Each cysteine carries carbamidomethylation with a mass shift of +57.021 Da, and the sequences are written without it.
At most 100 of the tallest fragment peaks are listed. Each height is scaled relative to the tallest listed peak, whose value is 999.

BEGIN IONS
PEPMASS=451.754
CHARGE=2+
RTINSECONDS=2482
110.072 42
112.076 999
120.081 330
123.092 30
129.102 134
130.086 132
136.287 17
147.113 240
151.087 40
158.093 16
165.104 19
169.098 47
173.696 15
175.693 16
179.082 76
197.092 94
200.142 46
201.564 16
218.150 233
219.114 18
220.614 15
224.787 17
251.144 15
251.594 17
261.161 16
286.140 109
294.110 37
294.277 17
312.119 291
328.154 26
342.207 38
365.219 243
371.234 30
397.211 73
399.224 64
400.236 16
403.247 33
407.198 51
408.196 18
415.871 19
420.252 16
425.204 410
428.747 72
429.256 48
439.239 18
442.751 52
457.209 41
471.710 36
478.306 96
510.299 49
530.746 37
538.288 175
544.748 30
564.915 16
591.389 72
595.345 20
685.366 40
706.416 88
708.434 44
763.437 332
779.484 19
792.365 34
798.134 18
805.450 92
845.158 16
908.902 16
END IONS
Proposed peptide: [Acetyl]-PGDLIFAK (confidence 99%)
Theoretical neutral mass: 901.4909 Da; Taxon: Homo sapiens; Neutral mass: 901.493 Da; Residues the ladder does not order: none
Annotated peaks: 112.076 is a1, 120.081 is F immonium, 129.102 is y1-H2O, 130.086 is y1-NH3, 147.113 is y1, 169.098 is a2, 179.082 is b2-H2O, 197.092 is b2, 200.142 is y2-H2O, 218.150 is y2, 219.114 is int(FA), 261.161 is int(IF), 286.140 is int(GDL), 294.110 is b3-H2O, 312.119 is b3, 365.219 is y3, 397.211 is a4, 399.224 is int(GDLI), 407.198 is b4-H2O, 425.204 is b4, 442.751 is parent-H2O^2, 478.306 is y4, 538.288 is b5, 591.389 is y5, 706.416 is y6, 763.437 is y7

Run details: organism=Homo sapiens. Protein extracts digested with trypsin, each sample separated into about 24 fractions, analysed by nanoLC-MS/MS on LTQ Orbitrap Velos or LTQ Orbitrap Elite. Proteins were cut into peptides with trypsin. The method of fragmentation was HCD.